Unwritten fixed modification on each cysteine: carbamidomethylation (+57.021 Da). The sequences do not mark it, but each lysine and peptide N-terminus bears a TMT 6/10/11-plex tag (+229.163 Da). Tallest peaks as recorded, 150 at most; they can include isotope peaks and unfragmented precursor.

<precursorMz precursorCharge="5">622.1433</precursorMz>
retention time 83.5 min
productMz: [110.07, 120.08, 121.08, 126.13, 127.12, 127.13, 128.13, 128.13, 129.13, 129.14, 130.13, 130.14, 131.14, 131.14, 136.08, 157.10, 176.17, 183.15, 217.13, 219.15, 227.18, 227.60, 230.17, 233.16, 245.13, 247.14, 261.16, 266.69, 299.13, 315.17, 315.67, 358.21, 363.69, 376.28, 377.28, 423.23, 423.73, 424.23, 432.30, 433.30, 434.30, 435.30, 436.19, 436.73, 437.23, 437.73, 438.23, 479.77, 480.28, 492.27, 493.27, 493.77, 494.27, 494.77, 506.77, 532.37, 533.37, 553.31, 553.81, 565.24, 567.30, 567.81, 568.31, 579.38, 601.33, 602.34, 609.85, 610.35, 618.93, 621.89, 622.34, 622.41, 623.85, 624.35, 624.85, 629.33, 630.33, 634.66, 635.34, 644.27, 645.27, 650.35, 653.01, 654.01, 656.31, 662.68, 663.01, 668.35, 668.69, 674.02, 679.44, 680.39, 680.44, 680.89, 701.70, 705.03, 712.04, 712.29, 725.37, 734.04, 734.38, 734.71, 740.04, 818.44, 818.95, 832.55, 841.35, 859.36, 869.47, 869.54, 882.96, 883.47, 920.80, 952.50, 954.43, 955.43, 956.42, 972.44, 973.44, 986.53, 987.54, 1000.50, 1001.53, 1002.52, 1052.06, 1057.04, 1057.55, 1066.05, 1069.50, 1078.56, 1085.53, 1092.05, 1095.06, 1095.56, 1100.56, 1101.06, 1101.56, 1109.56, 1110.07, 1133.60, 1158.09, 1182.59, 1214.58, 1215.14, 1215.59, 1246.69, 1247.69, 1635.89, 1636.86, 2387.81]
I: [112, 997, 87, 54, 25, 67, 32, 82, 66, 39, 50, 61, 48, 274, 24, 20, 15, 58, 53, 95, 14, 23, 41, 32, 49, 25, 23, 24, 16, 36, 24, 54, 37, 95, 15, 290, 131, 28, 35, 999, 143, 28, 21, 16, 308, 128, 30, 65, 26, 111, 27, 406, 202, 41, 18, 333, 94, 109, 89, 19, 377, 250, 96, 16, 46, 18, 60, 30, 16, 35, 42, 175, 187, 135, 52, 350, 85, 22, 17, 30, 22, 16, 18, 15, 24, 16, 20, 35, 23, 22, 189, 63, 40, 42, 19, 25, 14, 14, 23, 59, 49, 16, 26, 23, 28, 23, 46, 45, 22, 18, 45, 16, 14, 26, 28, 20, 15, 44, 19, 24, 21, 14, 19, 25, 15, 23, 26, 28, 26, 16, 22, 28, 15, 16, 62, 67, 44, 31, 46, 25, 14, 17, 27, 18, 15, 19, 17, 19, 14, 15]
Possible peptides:
  FDHPFLFIIFEEHTQSPIFVGK | 0.50
  FDHPFLFIIFEEHTQSPLFVGK | 0.50
The sequence fits with Ile and with Leu.
Precursor neutral mass: 3105.680 Da
Fragment ions (top candidate):
y2+: 433.30
immonium F: 120.08
b6++: 493.77
b7++: 567.30
b3+: 629.33
y3+: 532.37
b5++: 437.23
tag reporter: 131.14
b7++ 13C: 567.81
b6++ 13C: 494.27
y4+: 679.44
b8++: 623.85
y2+ 13C: 434.30
b8++ 13C: 624.35
b5++ 13C: 437.73
immonium H: 110.07
b2+: 492.27
b7++ 13C2: 568.31
y1+: 376.28
FV-CO internal: 219.15
y3+ 13C: 533.37
immonium F 13C: 121.08
b3+ 13C: 630.33
tag reporter: 128.13
b16-H2O++ 13C: 1101.06
tag reporter: 127.13
tag reporter: 129.13
b9++: 680.39
b16-H2O++: 1100.56
tag reporter: 130.14
tag reporter: 126.13
PFL internal: 358.21
PF-CO internal: 217.13
b8++ 13C2: 624.85
tag reporter: 130.13
PF internal: 245.13
tag reporter: 131.14
a3+: 601.33
b16++ 13C: 1110.07
b12++: 882.96
b16-H2O++ 13C2: 1101.56
b9++ 13C: 680.89
intact tag: 230.17
b6++ 13C2: 494.77
y4+ 13C: 680.44
tag reporter: 129.14
b4++: 363.69
b3++: 315.17
b14+++: 668.35
FL-CO internal: 233.16
tag reporter: 128.13
b16++: 1109.56
b5++ 13C2: 438.23
b11++ 13C: 818.95
b15++: 1066.05
y2+ 13C2: 435.30
b2+ 13C: 493.27
b16+++: 740.04
b15-H2O++ 13C: 1057.55
b7+: 1133.60
FV internal: 247.14
tag reporter: 127.12
b6+: 986.53
b3++ 13C: 315.67
y3++: 266.69
b14+++ 13C: 668.69
FL internal: 261.16
b15-H2O++: 1057.04
b11++: 818.44
b13+++: 634.66
b6+ 13C: 987.54
VG internal: 157.10
b11+: 1635.89
b8+: 1246.69
a3+ 13C: 602.34
b8+ 13C: 1247.69
b12++ 13C: 883.47
y1+ 13C: 377.28
b17++: 1158.09
II internal: 227.18

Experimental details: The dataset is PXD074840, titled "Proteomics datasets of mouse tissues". Organism of origin: Mus musculus. The sample: strain: C57BL/6N; sex: male and female mixed in TMT set. Proteins were subjected to digestion with trypsin. Fragmentation by HCD; spectra measured on Orbitrap Exploris 240.